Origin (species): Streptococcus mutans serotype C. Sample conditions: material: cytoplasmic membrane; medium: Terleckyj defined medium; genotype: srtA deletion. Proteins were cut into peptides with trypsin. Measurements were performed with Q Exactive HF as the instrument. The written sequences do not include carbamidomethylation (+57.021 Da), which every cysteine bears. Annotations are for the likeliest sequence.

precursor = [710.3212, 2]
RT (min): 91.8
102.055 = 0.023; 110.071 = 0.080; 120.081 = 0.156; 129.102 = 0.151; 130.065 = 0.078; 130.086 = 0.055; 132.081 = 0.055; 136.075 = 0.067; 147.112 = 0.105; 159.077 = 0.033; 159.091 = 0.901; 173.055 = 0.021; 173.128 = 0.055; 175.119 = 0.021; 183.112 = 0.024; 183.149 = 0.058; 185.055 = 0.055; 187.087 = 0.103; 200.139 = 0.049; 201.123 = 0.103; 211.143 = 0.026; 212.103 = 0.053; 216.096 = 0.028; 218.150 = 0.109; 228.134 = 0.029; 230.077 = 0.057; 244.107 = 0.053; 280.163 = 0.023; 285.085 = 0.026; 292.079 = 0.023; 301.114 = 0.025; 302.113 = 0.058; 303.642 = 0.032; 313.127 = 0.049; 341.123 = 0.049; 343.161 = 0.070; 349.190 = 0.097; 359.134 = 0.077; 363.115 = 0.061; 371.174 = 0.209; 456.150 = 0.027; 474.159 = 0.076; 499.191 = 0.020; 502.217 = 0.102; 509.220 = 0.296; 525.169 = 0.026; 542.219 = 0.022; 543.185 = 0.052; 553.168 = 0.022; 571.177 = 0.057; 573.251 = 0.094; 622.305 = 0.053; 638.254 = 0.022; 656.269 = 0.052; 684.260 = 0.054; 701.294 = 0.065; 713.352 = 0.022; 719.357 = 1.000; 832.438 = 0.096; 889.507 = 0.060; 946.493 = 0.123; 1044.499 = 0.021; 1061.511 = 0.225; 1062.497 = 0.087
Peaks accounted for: y6 = 719.357; imm W = 159.091; y4 = 509.220; y9 = 1061.511; internal-PIC = 371.174; y1-H2O = 129.102; y2 = 218.150; y1 = 147.112; y2-NH3 = 201.123; internal-PICM = 502.217; y3 = 349.190; y7 = 832.438; internal-PICMA = 573.251; b3 = 359.134; b4 = 474.159; internal-DNL = 343.161; b6 = 701.294; internal-CMA = 363.115; internal-WD = 302.113; internal-LP-CO = 183.149; b5-NH3 = 571.177; internal-DN = 230.077; y1-NH3 = 130.086; b6-NH3 = 684.260; y5 = 622.305; internal-GW = 244.107; b3-H2O = 341.123; y2-H2O = 200.139; internal-NL = 228.134; b4-H2O = 456.150; internal-LP = 211.143; internal-CM = 292.079; b2 = 173.055
Leading candidate: N[+0.9840]GWDNLPICMAK
Posterior probability: 98%
Alternative assignments: none close
Theoretical neutral mass: 1418.6323 Da
Precursor error: -3.1 ppm
Intensity explained: 75%
Cleavages seen: 10 of 11
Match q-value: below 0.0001
From protein: Formate--tetrahydrofolate ligase (fhs, Q59925)
Residues: 477-488
Protein's organism: Streptococcus mutans
Precursor neutral mass: 1418.628 Da
Stretches of unproven order: N1-G2